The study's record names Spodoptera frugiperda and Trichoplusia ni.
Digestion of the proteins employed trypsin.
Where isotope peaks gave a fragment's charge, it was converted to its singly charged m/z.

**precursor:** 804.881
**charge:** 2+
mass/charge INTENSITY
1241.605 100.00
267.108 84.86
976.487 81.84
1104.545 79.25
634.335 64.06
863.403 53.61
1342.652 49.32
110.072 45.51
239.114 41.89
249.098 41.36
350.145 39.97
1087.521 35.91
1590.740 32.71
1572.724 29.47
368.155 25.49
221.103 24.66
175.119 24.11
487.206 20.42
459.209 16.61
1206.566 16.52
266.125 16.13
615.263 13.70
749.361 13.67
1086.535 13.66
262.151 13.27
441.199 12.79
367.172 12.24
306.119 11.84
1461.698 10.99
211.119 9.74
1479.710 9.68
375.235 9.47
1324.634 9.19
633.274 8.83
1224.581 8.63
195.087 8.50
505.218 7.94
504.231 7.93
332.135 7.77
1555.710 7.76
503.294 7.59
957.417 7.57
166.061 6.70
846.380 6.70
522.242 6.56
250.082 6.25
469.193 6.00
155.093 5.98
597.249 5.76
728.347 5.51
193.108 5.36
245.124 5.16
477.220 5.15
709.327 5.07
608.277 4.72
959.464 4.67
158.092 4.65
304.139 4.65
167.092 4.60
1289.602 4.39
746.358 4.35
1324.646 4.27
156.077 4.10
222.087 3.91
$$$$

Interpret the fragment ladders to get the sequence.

For the precursor at m/z 804.881 in charge state 2+, the neutral mass is 1607.747 Da.

The y series goes from the C-terminus, and its starting value is water plus a proton (19.018):
y1 175.119: +156.101 = R
y2 262.151: +87.032 = S
y3 375.235: +113.084 = L/I
y4 503.294: +128.059 = Q
y5 634.335: +131.041 = M
y6 749.361: +115.026 = D
y7 863.403: +114.042 = N
y8 976.487: +113.084 = L/I
y9 1104.545: +128.058 = Q
y10 1241.605: +137.060 = H
y11 1342.652: +101.047 = T
y12 1479.710: +137.058 = H
Subtract the last y ion from the whole peptide (MH+): 129.04 = E

b ions, from the N-terminus, starting at a proton (1.007):
b2 267.108: +266.101 = a gap consistent with E + H
b3 368.155: +101.047 = T
b4 505.218: +137.063 = H
b5 633.274: +128.056 = Q
b6 746.358: +113.084 = L/I

The matching peptide is EHTHQINDMQLSR; 1607.747 Da is its calculated mass. The masses do not tell L from I, so that choice is not read from the ladders.

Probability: 0.99
Ion assignments:
175.119  y1
262.151  y2
375.235  y3
503.294  y4
634.335  y5
749.361  y6
863.403  y7
976.487  y8
1104.545  y9
1241.605  y10
1342.652  y11
1479.710  y12
267.108  b2
368.155  b3
505.218  b4
633.274  b5
746.358  b6
158.092  y1-NH3
245.124  y2-NH3
846.380  y7-NH3
959.464  y8-NH3
1086.535  y9-H2O
1087.521  y9-NH3
1224.581  y10-NH3
1324.646  y11-H2O
1461.698  y12-H2O
249.098  b2-H2O
350.145  b3-H2O
487.206  b4-H2O
615.263  b5-H2O
728.347  b6-H2O
957.417  b8-H2O
239.114  a2
477.220  a4
266.125  int HQ
367.172  int THQ
504.231  int HTHQ
110.072  imm(H)